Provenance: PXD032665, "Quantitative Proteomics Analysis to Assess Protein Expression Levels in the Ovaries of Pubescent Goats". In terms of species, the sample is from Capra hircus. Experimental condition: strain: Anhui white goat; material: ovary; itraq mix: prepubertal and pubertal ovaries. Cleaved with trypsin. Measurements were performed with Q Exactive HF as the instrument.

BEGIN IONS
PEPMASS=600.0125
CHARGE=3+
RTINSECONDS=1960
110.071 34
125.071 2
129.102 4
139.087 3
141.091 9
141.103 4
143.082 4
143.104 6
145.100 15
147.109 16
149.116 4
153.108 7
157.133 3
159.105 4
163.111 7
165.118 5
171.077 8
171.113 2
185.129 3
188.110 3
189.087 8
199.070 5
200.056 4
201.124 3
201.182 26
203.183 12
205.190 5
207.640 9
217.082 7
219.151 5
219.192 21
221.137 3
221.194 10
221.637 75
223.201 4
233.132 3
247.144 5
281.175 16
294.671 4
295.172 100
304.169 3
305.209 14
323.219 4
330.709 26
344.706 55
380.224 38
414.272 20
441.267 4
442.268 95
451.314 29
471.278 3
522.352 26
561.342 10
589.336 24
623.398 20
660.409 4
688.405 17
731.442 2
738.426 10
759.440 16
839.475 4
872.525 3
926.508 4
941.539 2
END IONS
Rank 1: (itraq8)-HFVALSTN(deam)TAK(itraq8)
P(correct): 0.99
Modifications: an iTRAQ 8-plex tag on the N-terminus, deamidation on N8 and an iTRAQ 8-plex tag on K11; Matched intensity: 72%; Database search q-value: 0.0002
Assigned peaks: 451.314 = y1, 522.352 = y2, 623.398 = y3, 738.426 = y4, 839.475 = y5, 926.508 = y6, 442.268 = b1, 221.637 = b1²⁺, 589.336 = b2, 295.172 = b2²⁺, 688.405 = b3, 344.706 = b3²⁺, 759.440 = b4, 380.224 = b4²⁺, 872.525 = b5, 941.539 = b6-H2O, 471.278 = b6-H2O²⁺, 414.272 = a1, 561.342 = a2, 660.409 = a3, 731.442 = a4, 157.133 = internal AL-CO, 171.077 = internal ST-H2O, 171.113 = internal VA, 185.129 = internal AL, 189.087 = internal ST, 199.070 = internal TN(deam)-H2O, 201.124 = internal LS, 217.082 = internal TN(deam), 247.144 = internal FV, 110.071 = imm. H, 305.209 = whole tag